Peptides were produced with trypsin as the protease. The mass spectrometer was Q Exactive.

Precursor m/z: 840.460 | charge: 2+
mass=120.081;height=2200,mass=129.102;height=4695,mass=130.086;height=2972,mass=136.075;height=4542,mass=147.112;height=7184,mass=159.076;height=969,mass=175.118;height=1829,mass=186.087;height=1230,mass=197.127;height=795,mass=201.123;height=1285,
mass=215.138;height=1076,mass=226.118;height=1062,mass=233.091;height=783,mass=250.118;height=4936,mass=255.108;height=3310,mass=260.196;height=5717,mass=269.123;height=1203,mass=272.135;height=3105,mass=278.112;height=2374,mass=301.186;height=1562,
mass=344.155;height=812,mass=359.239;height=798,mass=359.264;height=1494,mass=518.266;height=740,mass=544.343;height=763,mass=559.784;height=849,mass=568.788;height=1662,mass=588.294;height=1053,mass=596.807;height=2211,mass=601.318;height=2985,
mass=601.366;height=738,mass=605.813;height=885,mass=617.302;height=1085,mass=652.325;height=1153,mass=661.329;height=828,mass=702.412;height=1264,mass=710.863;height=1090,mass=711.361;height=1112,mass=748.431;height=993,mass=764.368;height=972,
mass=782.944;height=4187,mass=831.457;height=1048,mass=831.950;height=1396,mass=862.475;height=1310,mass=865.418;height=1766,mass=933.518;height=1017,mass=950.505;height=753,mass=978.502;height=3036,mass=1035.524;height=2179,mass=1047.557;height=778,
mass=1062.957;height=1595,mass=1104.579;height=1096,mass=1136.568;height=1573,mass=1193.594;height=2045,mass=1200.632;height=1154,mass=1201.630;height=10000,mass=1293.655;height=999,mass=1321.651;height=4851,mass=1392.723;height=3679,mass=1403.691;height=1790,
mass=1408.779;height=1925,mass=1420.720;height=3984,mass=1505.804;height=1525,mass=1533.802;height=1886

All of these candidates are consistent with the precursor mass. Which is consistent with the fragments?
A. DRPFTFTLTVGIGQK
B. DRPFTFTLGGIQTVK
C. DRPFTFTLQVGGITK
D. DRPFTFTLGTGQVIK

Answer: D

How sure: confident
Interpreted peaks: 147.112 [y1], 260.196 [y2], 359.264 [y3], 544.343 [y5], 702.412 [y7], 1408.779 [y13], 782.944 [y14(2+)], 272.135 [b2], 617.302 [b5], 764.368 [b6], 865.418 [b7], 978.502 [b8], 1035.524 [b9], 518.266 [b9(2+)], 1136.568 [b10], 568.788 [b10(2+)], 1193.594 [b11], 1321.651 [b12], 661.329 [b12(2+)], 1420.720 [b13], 710.863 [b13(2+)], 1533.802 [b14], 129.102 [y1-H2O], 130.086 [y1-NH3], 255.108 [b2-NH3], 559.784 [b10-H2O(2+)], 588.294 [b11-H2O(2+)], 652.325 [b12-H2O(2+)], 1403.691 [b13-NH3], 950.505 [a8], 1293.655 [a12], 1392.723 [a13], 1505.804 [a14], 831.457 [precursor-H2O(2+)], 831.950 [precursor-NH3(2+)], 159.076 [internal GT], 186.087 [internal GQ], 197.127 [internal TL-H2O], 215.138 [internal TL], 344.155 [internal GTGQ], 120.081 [F immonium], 711.361 [b13(2+) isotope]